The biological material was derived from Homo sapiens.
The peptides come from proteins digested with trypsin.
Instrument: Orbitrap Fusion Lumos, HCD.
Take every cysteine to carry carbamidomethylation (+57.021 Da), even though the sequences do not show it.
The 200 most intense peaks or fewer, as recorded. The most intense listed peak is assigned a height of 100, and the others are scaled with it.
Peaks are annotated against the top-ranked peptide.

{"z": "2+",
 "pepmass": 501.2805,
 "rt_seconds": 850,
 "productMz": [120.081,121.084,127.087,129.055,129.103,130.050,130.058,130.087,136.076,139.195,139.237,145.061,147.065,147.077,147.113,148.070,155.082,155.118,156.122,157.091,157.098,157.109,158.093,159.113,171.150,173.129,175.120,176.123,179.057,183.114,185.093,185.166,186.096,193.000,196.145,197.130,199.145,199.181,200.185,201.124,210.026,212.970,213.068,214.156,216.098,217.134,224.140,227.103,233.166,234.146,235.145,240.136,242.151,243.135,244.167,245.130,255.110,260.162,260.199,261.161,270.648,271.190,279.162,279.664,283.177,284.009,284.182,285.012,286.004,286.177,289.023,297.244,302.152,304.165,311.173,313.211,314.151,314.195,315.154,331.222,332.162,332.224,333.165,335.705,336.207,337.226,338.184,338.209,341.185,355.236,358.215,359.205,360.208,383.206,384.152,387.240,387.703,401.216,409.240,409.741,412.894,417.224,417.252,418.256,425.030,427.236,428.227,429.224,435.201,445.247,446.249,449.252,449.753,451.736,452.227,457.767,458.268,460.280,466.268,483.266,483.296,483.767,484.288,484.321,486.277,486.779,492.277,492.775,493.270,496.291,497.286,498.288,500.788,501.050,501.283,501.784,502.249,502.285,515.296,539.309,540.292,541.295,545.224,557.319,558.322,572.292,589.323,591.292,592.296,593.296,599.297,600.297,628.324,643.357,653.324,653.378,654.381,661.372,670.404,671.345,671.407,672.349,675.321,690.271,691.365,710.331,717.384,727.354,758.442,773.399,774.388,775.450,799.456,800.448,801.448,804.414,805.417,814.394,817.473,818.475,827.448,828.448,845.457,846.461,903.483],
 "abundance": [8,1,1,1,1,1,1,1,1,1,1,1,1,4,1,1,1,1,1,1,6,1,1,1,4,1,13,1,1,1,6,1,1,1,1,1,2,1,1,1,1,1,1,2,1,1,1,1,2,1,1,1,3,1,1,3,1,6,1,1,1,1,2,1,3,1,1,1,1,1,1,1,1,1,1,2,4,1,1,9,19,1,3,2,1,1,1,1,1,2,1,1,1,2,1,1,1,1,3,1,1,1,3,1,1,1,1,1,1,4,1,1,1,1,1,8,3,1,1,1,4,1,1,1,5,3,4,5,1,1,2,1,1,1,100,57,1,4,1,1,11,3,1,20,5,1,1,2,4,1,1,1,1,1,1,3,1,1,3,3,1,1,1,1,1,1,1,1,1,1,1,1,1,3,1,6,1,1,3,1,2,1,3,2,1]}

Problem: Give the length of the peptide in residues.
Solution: 8 residues in total.

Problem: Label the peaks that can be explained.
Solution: 501.283 precursor^2, 501.784 precursor^2 13C, 557.319 y4, 332.162 b3, 175.120 y1, 540.292 y4-NH3, 331.222 y2, 457.767 y7^2, 120.081 imm F, 185.093 b2, 157.098 a2, 558.322 y4 13C, 492.775 precursor-NH3^2, 502.285 precursor^2 13C2, 445.247 b4, 492.277 precursor-H2O^2, 314.151 b3-H2O, 670.404 y5, 800.448 y6-NH3, 417.252 a4, 458.268 y7^2 13C, 333.165 b3 13C, 817.473 y6, 409.240 y6^2, 653.378 y5-NH3, 245.130 internal-PF, 671.345 b6, 541.295 y4-NH3 13C, 279.162 y4^2, 827.448 b7, 383.206 internal-PER, 335.705 y5^2, 233.166 internal-FI-CO, 313.211 y2-H2O, 801.448 y6-NH3 13C, 818.475 y6 13C, 409.741 y6^2 13C, 539.309 y4-H2O, 449.252 y7-NH3^2, 828.448 b7 13C, 671.407 y5 13C, 358.215 internal-PFI, 446.249 b4 13C, 217.134 internal-PF-CO, 332.224 y2 13C, 449.753 y7-NH3^2 13C, 279.664 y4^2 13C, 176.123 y1 13C, 672.349 b6 13C, 227.103 internal-PE, 314.195 y2-NH3, 427.236 b4-H2O, 799.456 y6-H2O, 157.109 y1-H2O, 418.256 a4 13C, 315.154 b3-H2O 13C, 261.161 internal-FI, 121.084 imm F 13C, 270.648 y4-NH3^2, 336.207 y5^2 13C, 654.381 y5-NH3 13C, 304.165 a3, 496.291 internal-IPER, 186.096 b2 13C, 158.093 y1-NH3

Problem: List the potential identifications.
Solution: SPFIPERR
Certainty: high
Not ruled out: none found

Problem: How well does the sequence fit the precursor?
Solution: m/z calculated: 501.2800. Resulting error: +1.0 ppm.

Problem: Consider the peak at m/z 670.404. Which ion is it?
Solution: m/z 670.404 corresponds to y5, i.e. the last 5 residues (IPERR), charge 1+.